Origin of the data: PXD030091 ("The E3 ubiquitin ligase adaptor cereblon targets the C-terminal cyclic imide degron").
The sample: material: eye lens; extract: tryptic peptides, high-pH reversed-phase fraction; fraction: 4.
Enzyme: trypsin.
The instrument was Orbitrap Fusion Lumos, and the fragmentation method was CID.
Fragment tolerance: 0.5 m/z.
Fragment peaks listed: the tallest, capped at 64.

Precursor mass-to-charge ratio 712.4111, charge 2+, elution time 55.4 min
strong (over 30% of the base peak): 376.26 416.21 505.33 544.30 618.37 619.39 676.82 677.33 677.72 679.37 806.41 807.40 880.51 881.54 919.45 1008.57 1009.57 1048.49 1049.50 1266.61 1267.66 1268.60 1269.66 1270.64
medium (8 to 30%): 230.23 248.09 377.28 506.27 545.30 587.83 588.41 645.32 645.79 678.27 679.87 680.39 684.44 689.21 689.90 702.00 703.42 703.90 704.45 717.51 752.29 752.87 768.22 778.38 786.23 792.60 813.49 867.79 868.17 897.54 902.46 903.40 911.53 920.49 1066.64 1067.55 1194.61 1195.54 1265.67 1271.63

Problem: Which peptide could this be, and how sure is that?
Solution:
- (tmt)-GEQYVLEK(tmt) (confidence 99%)

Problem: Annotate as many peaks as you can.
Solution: y1 376.26 | y1 M+1 377.28 | b2 416.21 | y2 505.33 | y2 M+1 506.27 | b3 544.30 | b3 M+1 545.30 | y3 618.37 | y3 M+1 619.39 | precursor-H2O++ 703.42 | y4 717.51 | a5 778.38 | b5 806.41 | b5 M+1 807.40 | y5 880.51 | b6-NH3 902.46 | b6 919.45 | b6 M+1 920.49 | y6 1008.57 | b7 1048.49 | b7 M+1 1049.50

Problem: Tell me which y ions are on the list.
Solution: y1, y2, y3, y4, y5 and y6.

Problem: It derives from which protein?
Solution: Beta/gamma crystallin domain-containing protein 2 (CRYBG2, Q8N1P7, Homo sapiens), residues 1315 to 1322; it is shared, with other genes numbering 2.